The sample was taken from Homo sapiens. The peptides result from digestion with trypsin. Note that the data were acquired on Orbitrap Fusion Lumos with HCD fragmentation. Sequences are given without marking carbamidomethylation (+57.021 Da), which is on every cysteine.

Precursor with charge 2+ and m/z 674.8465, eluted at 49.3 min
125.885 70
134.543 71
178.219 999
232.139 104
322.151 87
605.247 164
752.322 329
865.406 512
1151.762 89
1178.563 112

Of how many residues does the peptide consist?
11 residues long.

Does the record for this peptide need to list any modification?
Yes, as follows: a diglycine remnant of ubiquitin on K4.

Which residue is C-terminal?
It is arginine (R).

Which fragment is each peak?
y2 232.139, y5 605.247, y6 752.322, y7 865.406, y9 1178.563

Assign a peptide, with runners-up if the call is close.
VAAK[+114.0429]LFDEEGR (prob. 99%)

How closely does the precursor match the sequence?
That is an error of +0.1 ppm, since the calculated m/z is 674.8464.

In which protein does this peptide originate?
Ubinuclein-2 (UBN2, Q6ZU65), residues 465 to 475.